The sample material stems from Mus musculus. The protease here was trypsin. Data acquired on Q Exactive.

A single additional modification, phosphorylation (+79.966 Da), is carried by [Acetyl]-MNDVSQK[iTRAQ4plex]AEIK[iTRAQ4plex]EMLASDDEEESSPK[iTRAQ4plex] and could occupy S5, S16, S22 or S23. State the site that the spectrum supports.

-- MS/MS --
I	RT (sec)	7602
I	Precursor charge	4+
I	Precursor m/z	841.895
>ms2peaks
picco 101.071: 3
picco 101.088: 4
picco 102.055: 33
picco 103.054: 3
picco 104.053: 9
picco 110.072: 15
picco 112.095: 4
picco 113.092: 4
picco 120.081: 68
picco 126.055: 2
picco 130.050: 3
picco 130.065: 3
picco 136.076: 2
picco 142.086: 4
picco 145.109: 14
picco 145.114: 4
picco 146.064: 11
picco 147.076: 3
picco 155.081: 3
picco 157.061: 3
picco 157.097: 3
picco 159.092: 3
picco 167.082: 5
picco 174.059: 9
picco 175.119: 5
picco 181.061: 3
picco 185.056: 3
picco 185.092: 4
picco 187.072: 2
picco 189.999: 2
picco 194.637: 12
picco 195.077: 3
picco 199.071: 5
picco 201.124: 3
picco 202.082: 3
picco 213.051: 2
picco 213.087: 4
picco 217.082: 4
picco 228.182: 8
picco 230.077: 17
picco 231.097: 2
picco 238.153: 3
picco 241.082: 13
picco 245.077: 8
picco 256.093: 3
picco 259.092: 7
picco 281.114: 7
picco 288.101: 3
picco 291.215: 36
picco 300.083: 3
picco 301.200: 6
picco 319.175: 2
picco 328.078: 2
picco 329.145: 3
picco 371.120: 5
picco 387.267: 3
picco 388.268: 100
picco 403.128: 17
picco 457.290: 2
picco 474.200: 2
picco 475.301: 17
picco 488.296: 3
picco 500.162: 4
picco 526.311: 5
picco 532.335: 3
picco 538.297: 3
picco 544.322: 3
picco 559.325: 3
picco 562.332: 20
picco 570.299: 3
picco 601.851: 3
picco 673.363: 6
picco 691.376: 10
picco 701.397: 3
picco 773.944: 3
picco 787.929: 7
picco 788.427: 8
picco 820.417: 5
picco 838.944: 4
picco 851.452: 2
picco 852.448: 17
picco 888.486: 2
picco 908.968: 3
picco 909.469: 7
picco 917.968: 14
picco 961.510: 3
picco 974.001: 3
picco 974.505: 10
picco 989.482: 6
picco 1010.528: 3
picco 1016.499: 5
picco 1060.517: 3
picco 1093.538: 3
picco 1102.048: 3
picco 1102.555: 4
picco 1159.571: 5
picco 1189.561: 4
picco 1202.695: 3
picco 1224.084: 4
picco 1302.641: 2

The evidence from y4 at 562.332, y5 at 691.376 and y6 at 820.417 fits S16 and not S22. A fit to y3 at 475.301, y4 at 562.332 and y5 at 691.376 is obtained with S16 and not with S23. Modification at S16 explains b12(2+) at 852.448, b13(2+) at 917.968 and b14(2+) at 974.505; modification at S5 does not. The site turns out to be S16: [Acetyl]-MNDVSQK[iTRAQ4plex]AEIK[iTRAQ4plex]EMLAS[Phospho]DDEEESSPK[iTRAQ4plex].

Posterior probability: 99%
Peaks accounted for: 291.215: y1, 388.268: y2, 194.637: y2(2+), 475.301: y3, 238.153: y3(2+), 562.332: y4, 691.376: y5, 820.417: y6, 174.059: b1, 288.101: b2, 403.128: b3, 989.482: b7, 1060.517: b8, 1189.561: b9, 1302.641: b10, 787.929: b11(2+), 852.448: b12(2+), 917.968: b13(2+), 974.505: b14(2+), 1093.538: b16(2+), 457.290: y3-H2O, 544.322: y4-H2O, 673.363: y5-H2O, 908.968: b13-H2O(2+), 1102.048: b17-H3PO4(2+), 1159.571: b18-H3PO4(2+), 1224.084: b19-H3PO4(2+), 146.064: a1, 157.097: int. SP-CO, 167.082: int. SP-H2O, 185.092: int. SP, 199.071: int. ES-H2O, 202.082: int. ND-CO, 217.082: int. ES, 230.077: int. ND, 231.097: int. EE-CO, 241.082: int. EE-H2O, 245.077: int. DE, 259.092: int. EE, 329.145: int. NDV, 488.296: int. SQK[iTRAQ4plex], 101.071: imm. Q, 102.055: imm. E, 104.053: imm. M, 145.109: cleaved tag, 788.427: b11(2+)+i, 909.469: b13-H2O(2+)+i, 1102.555: b17-H3PO4(2+)+i